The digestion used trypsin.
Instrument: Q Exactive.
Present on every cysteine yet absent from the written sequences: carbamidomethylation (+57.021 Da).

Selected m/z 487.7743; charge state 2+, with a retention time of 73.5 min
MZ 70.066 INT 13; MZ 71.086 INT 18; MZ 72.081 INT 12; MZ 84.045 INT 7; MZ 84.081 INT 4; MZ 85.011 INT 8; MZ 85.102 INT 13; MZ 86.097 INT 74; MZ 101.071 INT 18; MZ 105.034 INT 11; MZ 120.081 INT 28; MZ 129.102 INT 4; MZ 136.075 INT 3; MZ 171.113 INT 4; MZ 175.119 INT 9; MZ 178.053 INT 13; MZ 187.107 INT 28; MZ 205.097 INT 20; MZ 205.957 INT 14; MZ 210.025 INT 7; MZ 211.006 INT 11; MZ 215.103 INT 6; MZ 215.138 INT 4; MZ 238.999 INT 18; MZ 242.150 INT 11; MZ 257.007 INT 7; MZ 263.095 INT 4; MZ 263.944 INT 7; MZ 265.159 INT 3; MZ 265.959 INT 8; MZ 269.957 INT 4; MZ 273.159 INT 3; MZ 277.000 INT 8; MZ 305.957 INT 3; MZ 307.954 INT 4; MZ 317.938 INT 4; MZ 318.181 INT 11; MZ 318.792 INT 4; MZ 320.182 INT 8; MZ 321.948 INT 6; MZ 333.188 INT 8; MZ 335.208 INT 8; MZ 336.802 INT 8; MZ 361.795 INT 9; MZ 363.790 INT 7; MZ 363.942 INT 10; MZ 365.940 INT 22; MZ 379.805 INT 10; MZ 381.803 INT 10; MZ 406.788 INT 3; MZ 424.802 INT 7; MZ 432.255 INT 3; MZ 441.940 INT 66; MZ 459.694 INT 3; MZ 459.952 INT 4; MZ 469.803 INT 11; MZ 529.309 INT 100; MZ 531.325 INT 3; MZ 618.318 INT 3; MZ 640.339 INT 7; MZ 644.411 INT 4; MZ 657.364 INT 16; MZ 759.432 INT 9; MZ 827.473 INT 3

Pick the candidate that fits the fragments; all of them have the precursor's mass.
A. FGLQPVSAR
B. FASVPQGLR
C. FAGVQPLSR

FGLQPVSAR, candidate A. b and y ions with a match: 9 for A, 3 for B and 2 for C.

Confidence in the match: very high
Annotation: imm. P at 70.066, imm. V at 72.081, imm. Q-NH3 at 84.045, imm. L/I at 86.097, imm. Q at 101.071, imm. F at 120.081, int(GL) at 171.113, y1 at 175.119, int(VS) at 187.107, b2 at 205.097, int(LQ) at 242.150, y5^2+ at 265.159, b3 at 318.181, y6-H2O^2+ at 320.182, y3 at 333.188, y4 at 432.255, y5 at 529.309, y6-NH3 at 640.339, y6 at 657.364, y8 at 827.473